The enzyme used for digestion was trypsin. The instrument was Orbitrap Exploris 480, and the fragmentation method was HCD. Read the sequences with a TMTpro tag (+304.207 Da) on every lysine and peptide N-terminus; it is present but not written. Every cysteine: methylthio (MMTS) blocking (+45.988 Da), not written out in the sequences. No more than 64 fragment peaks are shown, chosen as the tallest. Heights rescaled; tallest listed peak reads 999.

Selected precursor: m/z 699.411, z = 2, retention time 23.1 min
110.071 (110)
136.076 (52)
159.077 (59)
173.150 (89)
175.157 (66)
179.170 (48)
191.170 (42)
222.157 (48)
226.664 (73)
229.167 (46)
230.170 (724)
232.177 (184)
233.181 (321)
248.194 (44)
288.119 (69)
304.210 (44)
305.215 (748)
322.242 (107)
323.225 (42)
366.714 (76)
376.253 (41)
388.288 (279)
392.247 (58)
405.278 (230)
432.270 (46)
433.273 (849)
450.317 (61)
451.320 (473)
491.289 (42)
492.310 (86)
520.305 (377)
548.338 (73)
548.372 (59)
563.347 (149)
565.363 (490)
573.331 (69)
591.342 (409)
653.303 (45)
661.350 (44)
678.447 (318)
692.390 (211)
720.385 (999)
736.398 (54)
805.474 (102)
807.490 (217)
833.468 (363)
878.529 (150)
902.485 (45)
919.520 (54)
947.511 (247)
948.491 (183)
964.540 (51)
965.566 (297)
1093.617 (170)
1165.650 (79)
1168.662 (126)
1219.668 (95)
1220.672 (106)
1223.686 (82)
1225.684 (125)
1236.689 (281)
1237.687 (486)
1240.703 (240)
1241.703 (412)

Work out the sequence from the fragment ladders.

For precursor m/z 699.411 and charge 2+: neutral mass 1396.807 Da.

y series, C-terminal residue first, counted from water plus a proton (19.018):
y1 451.320: +432.302 = K(+304.21)
y2 565.363: +114.043 = N
y3 678.447: +113.084 = L/I
y4 807.490: +129.043 = E
y5 878.529: +71.039 = A
y6 965.566: +87.037 = S
The whole peptide (MH+) lies 432.25 above the last y ion, matching Q with the terminal +304.21

b ladder, read from the N-terminal end, beginning with a proton (1.007):
b1 433.273: +432.266 = Q with the terminal +304.21
b2 520.305: +87.032 = S
b3 591.342: +71.037 = A
b4 720.385: +129.043 = E
b5 833.468: +113.083 = L/I
b6 947.511: +114.043 = N
(MH+ - H2O) less the final b ion: 432.29 = K(+304.21)

The match is QSAELNK (calculated mass 1396.817 Da). The masses do not tell L from I, so that choice is not read from the ladders.

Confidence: 99%
Fragment assignments: 720.385 (b4+), 433.273 (b1+), 305.215 (tag ion), 565.363 (y2+), 451.320 (y1+), 591.342 (b3+), 520.305 (b2+), 833.468 (b5+), 678.447 (y3+), 965.566 (y6+), 947.511 (b6+), 405.278 (a1+), 807.490 (y4+), 692.390 (a4+), 878.529 (y5+), 563.347 (a3+), 805.474 (a5+), 492.310 (a2+), 548.338 (y2-NH3+), 573.331 (b3-H2O+), 288.119 (internal SAE), 159.077 (internal SA), 919.520 (a6+)